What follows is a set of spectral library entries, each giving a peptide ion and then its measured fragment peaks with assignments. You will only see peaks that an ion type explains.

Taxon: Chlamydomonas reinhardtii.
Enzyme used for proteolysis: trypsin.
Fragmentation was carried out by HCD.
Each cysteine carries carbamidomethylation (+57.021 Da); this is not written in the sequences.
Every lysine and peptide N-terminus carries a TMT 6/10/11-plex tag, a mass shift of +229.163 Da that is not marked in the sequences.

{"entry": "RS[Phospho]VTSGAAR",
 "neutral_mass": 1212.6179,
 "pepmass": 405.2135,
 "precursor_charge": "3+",
 "mz_array": [112.087, 158.092, 175.118, 193.639, 228.149, 229.128, 230.169, 277.137, 328.206, 372.552, 374.212, 400.234, 435.752, 461.244, 562.293, 661.360, 730.383],
 "intensity_array": [41, 33, 77, 54, 100, 13, 40, 25, 8, 86, 42, 12, 10, 83, 41, 10, 8],
 "ion": ["immonium R-NH3", "y1-NH3", "y1", "b1^2", "b2-H3PO4^2", "y2-NH3", "whole tag", "b2^2", "b4-H3PO4^2", "parent-H3PO4^3", "y4", "b6-H3PO4^2", "b7-H3PO4^2", "y5", "y6", "y7", "y8-H3PO4"]}
Conf.: very high

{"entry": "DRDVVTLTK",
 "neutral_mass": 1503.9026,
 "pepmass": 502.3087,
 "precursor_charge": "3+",
 "mz_array": [230.169, 308.664, 345.196, 358.198, 376.274, 407.733, 449.251, 458.257, 477.321, 580.862, 590.404, 599.295, 616.320, 691.451, 698.363, 797.434, 897.495],
 "intensity_array": [100, 83, 16, 20, 87, 12, 15, 12, 84, 11, 33, 48, 11, 40, 34, 15, 7],
 "ion": ["whole tag", "b3^2", "b1", "b4^2", "y1", "b5^2", "b6-H2O^2", "b6^2", "y2", "y8^2", "y3", "b3-NH3", "b3", "y4", "b4-NH3", "b5-NH3", "b6-H2O"]}
Conf.: very high

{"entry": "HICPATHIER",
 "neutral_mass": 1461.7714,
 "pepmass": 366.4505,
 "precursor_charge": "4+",
 "mz_array": [110.071, 112.086, 133.042, 158.092, 175.118, 230.169, 417.244, 480.309, 554.302, 655.349, 726.387],
 "intensity_array": [81, 12, 13, 14, 77, 100, 22, 16, 26, 16, 15],
 "ion": ["immonium H", "immonium R-NH3", "immonium C(cam)", "y1-NH3", "y1", "whole tag", "y3", "b2", "y4", "y5", "y6"]}
Conf.: very high

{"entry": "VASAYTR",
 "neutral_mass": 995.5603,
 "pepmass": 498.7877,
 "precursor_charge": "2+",
 "mz_array": [136.075, 158.092, 175.118, 230.169, 259.139, 276.165, 301.242, 329.237, 487.306, 558.343, 668.333, 721.405],
 "intensity_array": [100, 12, 33, 23, 10, 12, 6, 6, 11, 20, 8, 9],
 "ion": ["immonium Y", "y1-NH3", "y1", "whole tag", "y2-NH3", "y2", "a1", "b1", "b3", "b4", "y6", "b5"]}
Conf.: very high

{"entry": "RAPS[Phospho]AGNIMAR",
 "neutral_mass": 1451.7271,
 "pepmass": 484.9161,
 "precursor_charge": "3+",
 "mz_array": [112.087, 158.092, 175.118, 193.639, 230.169, 246.155, 277.683, 312.193, 360.169, 377.195, 433.245, 440.280, 452.255, 489.785, 490.281, 555.305, 661.342, 732.378, 801.401],
 "intensity_array": [16, 12, 53, 19, 39, 6, 17, 23, 12, 25, 22, 29, 100, 6, 12, 12, 16, 11, 14],
 "ion": ["immonium R-NH3", "y1-NH3", "y1", "b1^2", "whole tag", "y2", "b3^2", "b4-H3PO4^2", "y3-NH3", "y3", "b7-H3PO4^2", "b2-NH3", "parent-H3PO4^3", "b8-H3PO4^2", "y4", "b9-H3PO4^2", "y6", "y7", "y8-H3PO4"]}
Conf.: very high

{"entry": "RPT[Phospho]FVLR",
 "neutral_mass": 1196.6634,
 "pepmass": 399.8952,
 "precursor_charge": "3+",
 "mz_array": [112.086, 120.080, 158.092, 175.118, 193.638, 230.169, 242.164, 271.175, 283.682, 288.202, 357.217, 367.234, 387.269, 406.751, 534.338, 617.373, 714.426],
 "intensity_array": [3, 16, 7, 32, 13, 4, 3, 3, 24, 16, 10, 100, 22, 9, 21, 10, 11],
 "ion": ["immonium R-NH3", "immonium F", "y1-NH3", "y1", "b1^2", "whole tag", "b2^2", "y2-NH3", "b3-H3PO4^2", "y2", "b4-H3PO4^2", "parent-H3PO4^3", "y3", "b5-H3PO4^2", "y4", "y5-H3PO4", "y6-H3PO4"]}
Conf.: very high